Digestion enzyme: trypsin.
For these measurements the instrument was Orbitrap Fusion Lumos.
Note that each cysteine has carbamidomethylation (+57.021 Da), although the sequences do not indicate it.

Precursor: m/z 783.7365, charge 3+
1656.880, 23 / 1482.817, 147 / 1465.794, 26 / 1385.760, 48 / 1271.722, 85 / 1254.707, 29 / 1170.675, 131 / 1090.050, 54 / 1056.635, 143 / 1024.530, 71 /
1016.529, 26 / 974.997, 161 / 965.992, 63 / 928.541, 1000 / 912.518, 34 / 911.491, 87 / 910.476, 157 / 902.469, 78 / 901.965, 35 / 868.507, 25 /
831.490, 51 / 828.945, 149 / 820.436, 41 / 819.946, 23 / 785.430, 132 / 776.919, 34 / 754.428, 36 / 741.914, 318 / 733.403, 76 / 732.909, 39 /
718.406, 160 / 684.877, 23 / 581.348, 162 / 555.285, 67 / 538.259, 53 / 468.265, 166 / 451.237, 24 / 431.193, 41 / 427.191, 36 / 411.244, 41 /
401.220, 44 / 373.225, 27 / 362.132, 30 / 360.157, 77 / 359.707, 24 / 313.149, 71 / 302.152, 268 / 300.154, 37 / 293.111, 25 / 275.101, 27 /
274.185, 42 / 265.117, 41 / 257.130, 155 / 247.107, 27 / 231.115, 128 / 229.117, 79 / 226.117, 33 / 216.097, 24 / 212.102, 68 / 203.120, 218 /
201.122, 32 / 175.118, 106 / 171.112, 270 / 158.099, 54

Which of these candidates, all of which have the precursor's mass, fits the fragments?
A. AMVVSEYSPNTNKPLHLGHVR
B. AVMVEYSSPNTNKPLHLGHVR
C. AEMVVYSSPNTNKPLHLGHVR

The answer is AVMVEYSSPNTNKPLHLGHVR, option B. Matched b and y ions stand at 20 for A, 25 for B and 20 for C.

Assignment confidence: near certain, 99%
Explained peaks:
| m/z | ion |
|---|---|
| 171.112 | b2 |
| 175.118 | y1 |
| 201.122 | internal VE-CO |
| 203.120 | internal VM-CO |
| 212.102 | internal PN |
| 216.097 | internal NT |
| 229.117 | internal VE |
| 231.115 | internal VM |
| 265.117 | internal EY-CO |
| 274.185 | y2 |
| 275.101 | internal EY-H2O |
| 293.111 | internal EY |
| 302.152 | b3 |
| 313.149 | internal PNT |
| 359.707 | y6++ |
| 360.157 | internal MVE |
| 373.225 | a4 |
| 401.220 | b4 |
| 411.244 | y3 |
| 427.191 | internal PNTN |
| 451.237 | y4-NH3 |
| 468.265 | y4 |
| 555.285 | internal PNTNK |
| 581.348 | y5 |
| 684.877 | y12-NH3++ |
| 718.406 | y6 |
| 732.909 | y13-H2O++ |
| 733.403 | y13-NH3++ |
| 741.914 | y13++ |
| 776.919 | y14-NH3++ |
| 785.430 | y14++ |
| 819.946 | y15-H2O++ |
| 820.436 | y15-NH3++ |
| 828.945 | y15++ |
| 831.490 | y7 |
| 901.965 | y16-NH3++ |
| 910.476 | y16++ |
| 928.541 | y8 |
| 965.992 | y17-H2O++ |
| 974.997 | y17++ |
| 1024.530 | y18++ |
| 1056.635 | y9 |
| 1090.050 | y19++ |
| 1170.675 | y10 |
| 1254.707 | y11-NH3 |
| 1271.722 | y11 |
| 1385.760 | y12 |
| 1465.794 | y13-NH3 |
| 1482.817 | y13 |
| 1656.880 | y15 |